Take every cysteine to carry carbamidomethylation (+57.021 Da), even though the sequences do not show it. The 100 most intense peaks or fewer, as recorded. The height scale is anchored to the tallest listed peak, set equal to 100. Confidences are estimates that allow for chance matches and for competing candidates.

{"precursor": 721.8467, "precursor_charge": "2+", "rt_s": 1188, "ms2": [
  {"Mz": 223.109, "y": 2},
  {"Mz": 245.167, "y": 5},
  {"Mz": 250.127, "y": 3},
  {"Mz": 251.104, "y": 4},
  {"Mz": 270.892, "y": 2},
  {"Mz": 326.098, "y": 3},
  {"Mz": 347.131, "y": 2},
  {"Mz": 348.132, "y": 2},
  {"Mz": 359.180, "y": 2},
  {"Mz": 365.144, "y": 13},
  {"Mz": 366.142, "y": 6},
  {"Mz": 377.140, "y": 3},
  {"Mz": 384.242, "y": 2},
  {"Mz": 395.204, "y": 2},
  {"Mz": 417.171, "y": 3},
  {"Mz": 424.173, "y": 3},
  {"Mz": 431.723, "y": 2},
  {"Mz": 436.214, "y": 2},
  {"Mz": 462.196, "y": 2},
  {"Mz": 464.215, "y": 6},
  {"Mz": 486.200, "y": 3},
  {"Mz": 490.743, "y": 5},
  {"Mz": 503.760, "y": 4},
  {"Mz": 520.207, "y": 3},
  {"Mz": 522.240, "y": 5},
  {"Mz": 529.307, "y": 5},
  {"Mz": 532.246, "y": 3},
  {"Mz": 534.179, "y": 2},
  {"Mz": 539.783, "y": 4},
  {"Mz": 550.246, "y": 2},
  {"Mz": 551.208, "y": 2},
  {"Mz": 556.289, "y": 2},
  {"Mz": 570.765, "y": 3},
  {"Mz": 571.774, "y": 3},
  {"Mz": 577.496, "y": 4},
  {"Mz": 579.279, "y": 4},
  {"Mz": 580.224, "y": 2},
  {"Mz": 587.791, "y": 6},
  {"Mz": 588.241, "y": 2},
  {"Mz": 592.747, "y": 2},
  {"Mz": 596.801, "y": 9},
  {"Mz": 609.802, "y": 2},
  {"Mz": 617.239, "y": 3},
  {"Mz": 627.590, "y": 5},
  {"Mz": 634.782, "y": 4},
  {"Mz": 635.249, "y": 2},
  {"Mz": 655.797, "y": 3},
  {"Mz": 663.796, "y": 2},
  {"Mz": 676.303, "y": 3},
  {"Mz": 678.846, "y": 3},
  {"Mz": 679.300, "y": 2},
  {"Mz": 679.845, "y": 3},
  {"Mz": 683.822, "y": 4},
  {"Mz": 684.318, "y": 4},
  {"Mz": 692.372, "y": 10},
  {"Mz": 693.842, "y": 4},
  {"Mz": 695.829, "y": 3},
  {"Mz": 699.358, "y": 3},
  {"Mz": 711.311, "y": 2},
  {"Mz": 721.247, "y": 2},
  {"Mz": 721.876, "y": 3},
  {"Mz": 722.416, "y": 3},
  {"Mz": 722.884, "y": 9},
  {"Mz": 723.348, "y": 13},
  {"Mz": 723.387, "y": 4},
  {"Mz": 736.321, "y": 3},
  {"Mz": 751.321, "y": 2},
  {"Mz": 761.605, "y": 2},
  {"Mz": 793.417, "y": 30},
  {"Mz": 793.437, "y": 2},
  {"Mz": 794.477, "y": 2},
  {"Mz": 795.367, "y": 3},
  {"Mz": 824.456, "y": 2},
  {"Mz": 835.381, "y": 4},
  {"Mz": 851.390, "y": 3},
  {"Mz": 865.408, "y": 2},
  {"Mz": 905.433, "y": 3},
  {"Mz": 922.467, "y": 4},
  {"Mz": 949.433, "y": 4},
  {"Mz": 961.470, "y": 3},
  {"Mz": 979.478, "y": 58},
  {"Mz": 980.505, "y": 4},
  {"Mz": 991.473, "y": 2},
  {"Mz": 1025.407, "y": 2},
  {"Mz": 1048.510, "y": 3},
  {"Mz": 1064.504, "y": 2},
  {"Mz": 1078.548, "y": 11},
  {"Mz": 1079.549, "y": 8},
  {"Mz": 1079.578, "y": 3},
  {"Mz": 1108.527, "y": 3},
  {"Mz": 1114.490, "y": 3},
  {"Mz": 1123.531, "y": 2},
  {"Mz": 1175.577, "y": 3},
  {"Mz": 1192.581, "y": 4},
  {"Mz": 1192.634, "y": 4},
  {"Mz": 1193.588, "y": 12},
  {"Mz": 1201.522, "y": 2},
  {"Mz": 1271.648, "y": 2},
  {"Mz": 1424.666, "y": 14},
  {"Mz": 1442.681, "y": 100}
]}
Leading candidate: SYNVGETYERPK
Confidence: 99%
Mods: none; Elemental formula: C63H95N17O22; Monoisotopic mass: 1441.6838 Da; Precursor mass error: -3.4 ppm; Intensity explained: 52%; Neutral mass: 1441.679 Da; Order not shown by the fragments: S1-Y2, E9-K12
Peak assignments: 223.109 is a2, 251.104 is b2, 347.131 is b3-H2O, 365.144 is b3, 436.214 is a4, 464.215 is b4, 529.307 is y4, 539.783 is y9^2, 587.791 is y10-H2O^2, 596.801 is y10^2, 692.372 is y5, 751.321 is b7, 793.417 is y6, 905.433 is y7-NH3, 922.467 is y7, 961.470 is y8-H2O, 979.478 is y8, 1025.407 is b9-H2O, 1078.548 is y9, 1079.549 is y9 isotope, 1175.577 is y10-NH3, 1192.581 is y10, 1442.681 is p

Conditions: The protein sample was treated with trypsin for digestion. What were the spectra measured on? timsTOF Pro.